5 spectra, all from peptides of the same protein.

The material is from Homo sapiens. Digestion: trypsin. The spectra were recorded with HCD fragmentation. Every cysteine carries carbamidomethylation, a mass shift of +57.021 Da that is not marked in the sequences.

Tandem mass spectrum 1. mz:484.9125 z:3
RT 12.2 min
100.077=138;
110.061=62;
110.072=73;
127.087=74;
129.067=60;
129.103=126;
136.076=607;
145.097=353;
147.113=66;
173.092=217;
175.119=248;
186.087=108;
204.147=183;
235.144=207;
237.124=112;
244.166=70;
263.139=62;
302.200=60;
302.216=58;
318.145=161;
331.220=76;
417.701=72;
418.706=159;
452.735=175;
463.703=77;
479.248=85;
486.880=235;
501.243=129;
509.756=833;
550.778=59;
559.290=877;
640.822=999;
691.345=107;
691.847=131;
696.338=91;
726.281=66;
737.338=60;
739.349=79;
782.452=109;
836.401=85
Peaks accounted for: 640.822 -> y11^2+, 559.290 -> y10^2+, 509.756 -> y9^2+, 136.076 -> immonium Y, 145.097 -> a2, 175.119 -> y1, 173.092 -> b2, 235.144 -> internal YV-CO, 452.735 -> y8^2+, 318.145 -> b3-H2O, 691.847 -> y12^2+ 13C, 501.243 -> y9-NH3^2+, 691.345 -> y12^2+, 331.220 -> y2, 263.139 -> internal YV, 550.778 -> y10-NH3^2+
First choice: ATYVNSQATGERR
Probability: 99%

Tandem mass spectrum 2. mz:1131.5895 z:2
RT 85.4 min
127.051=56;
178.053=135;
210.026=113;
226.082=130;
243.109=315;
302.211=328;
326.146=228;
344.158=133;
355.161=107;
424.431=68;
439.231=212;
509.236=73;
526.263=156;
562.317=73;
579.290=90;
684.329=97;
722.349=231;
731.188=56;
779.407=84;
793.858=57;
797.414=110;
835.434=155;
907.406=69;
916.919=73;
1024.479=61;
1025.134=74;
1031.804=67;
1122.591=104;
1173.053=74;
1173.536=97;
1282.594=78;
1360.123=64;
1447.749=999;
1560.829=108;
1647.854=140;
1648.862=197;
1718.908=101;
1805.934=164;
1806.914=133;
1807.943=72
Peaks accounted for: 1447.749 -> y13, 243.109 -> b2, 722.349 -> y6, 326.146 -> b3-H2O, 439.231 -> b4-H2O, 1648.862 -> y15 13C, 1805.934 -> y17, 526.263 -> b5-H2O, 835.434 -> y7, 1647.854 -> y15, 344.158 -> b3, 226.082 -> b2-NH3, 797.414 -> b8-H2O, 1560.829 -> y14, 1122.591 -> y10, 1718.908 -> y16, 684.329 -> b7-H2O, 562.317 -> y5
First choice: NQTLSASLPLDSTVICSTINK
Probability: 99%

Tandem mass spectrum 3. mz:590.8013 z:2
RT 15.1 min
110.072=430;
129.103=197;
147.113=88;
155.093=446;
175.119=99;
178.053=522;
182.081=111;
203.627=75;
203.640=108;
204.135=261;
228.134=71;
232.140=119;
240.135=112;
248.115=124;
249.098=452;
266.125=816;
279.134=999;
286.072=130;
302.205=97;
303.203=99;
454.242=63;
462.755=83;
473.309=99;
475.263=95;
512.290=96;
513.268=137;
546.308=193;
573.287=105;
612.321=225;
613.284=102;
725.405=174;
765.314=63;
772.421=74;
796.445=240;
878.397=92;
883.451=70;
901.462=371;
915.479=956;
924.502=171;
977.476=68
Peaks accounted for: 915.479 -> y9, 266.125 -> b2, 249.098 -> b2-NH3, 110.072 -> immonium H, 204.135 -> y2, 129.103 -> y1-H2O, 513.268 -> y10-H2O^2+, 248.115 -> b2-H2O, 613.284 -> internal PESEGL, 303.203 -> y3, 473.309 -> y5, 878.397 -> b8, 147.113 -> y1, 977.476 -> b9, 765.314 -> b7
First choice: HQPESEGLVGK
Probability: 99%

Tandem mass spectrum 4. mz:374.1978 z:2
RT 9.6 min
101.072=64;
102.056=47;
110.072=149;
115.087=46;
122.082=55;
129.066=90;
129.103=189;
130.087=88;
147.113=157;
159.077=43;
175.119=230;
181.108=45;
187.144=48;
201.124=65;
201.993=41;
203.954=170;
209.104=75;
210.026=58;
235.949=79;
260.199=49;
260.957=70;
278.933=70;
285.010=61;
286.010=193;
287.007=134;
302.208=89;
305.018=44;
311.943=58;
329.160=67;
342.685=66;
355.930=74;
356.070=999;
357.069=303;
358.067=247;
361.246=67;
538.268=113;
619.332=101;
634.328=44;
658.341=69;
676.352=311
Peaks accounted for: 676.352 -> y6, 129.103 -> y1-H2O, 147.113 -> y1, 619.332 -> y5, 129.066 -> b2, 130.087 -> y1-NH3, 658.341 -> y6-H2O, 361.246 -> y3, 101.072 -> a2, 260.199 -> y2, 102.056 -> immonium E
First choice: AGEETLK
Probability: 99%

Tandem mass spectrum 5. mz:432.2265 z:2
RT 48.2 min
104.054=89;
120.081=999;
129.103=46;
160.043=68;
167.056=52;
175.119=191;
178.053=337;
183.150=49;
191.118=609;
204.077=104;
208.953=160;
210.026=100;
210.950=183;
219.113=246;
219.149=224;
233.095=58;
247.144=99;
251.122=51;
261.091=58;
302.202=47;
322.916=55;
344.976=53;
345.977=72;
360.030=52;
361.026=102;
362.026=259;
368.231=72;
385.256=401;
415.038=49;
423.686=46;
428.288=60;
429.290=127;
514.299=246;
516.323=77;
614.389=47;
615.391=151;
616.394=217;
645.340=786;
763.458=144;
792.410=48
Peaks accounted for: 120.081 -> immonium F, 645.340 -> y5, 191.118 -> a2, 385.256 -> y3, 514.299 -> y4, 219.113 -> b2, 175.119 -> y1, 104.054 -> immonium M, 368.231 -> y3-NH3, 233.095 -> internal ME-CO, 261.091 -> internal ME, 792.410 -> y6
First choice: AFMEPLR
Probability: 99%

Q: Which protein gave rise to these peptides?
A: Probable JmjC domain-containing histone demethylation protein 2C (JMJD1C, Q15652).